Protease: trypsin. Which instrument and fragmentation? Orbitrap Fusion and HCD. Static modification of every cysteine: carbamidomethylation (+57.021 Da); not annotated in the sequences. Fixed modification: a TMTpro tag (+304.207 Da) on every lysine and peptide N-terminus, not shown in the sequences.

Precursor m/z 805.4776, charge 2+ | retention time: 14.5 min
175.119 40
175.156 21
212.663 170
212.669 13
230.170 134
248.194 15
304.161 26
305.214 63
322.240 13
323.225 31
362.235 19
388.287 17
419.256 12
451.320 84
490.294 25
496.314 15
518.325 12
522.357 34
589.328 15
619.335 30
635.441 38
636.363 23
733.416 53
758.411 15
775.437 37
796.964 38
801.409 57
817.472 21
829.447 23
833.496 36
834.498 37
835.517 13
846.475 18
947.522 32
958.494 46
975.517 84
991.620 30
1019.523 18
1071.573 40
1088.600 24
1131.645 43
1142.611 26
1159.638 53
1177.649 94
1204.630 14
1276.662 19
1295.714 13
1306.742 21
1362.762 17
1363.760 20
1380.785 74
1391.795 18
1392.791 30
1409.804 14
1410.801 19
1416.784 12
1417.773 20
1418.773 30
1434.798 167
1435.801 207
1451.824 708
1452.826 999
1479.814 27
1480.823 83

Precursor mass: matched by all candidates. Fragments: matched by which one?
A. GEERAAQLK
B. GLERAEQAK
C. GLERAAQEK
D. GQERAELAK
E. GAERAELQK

Option D.

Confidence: 0.99
Explained peaks: 305.214 is intact tag | 362.235 is b(1) | 451.320 is y(1) | 490.294 is b(2) | 496.314 is y(6)++ | 522.357 is y(2) | 619.335 is b(3) | 635.441 is y(3) | 758.411 is b(4)-NH3 | 775.437 is b(4) | 796.964 is precursor-NH3++ | 829.447 is b(5)-NH3 | 835.517 is y(5) | 846.475 is b(5) | 947.522 is a(6) | 958.494 is b(6)-NH3 | 975.517 is b(6) | 991.620 is y(6) | 1071.573 is b(7)-NH3 | 1088.600 is b(7) | 1131.645 is a(8) | 1142.611 is b(8)-NH3 | 1159.638 is b(8)